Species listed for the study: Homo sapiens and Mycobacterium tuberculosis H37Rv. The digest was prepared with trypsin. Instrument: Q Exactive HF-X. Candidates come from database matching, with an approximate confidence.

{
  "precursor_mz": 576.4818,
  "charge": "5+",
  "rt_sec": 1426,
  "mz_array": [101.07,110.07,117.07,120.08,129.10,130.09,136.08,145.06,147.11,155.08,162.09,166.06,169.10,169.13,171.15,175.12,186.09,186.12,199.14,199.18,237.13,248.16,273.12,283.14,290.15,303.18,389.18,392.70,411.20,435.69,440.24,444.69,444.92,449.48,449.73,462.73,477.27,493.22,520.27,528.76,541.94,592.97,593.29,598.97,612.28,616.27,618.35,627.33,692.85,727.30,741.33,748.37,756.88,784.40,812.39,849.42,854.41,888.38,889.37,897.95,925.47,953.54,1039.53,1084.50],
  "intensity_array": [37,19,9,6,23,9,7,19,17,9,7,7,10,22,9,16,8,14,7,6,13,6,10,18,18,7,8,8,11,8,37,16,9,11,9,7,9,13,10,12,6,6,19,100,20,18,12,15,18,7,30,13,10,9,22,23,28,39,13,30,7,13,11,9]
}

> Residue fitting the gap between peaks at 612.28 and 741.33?
The gap equals 129.05 and corresponds to glutamate (E), which has a residue mass of 129.04.

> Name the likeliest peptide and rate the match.
SGQSEDRQPVPGQQMTLK(cam)IEGDHGAR (0.90)

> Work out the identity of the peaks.
immonium Q	101.07
immonium H	110.07
a2	117.07
b2	145.06
int(PG)	155.08
y1	175.12
int(GQ)	186.09
b3	273.12
int(PGQ)	283.14
y3	303.18
int(PGQQ)	411.20
b8-H2O++	435.69
y4	440.24
b8++	444.69
b9++	493.22
y16+++	598.97
y6	612.28
y11++	627.33
y12++	692.85
y7	741.33
y13-NH3++	748.37
y13++	756.88
y14-NH3++	812.39
y15++	849.42
y8	854.41
b8	888.38
y16++	897.95
y9	1039.53
b10	1084.50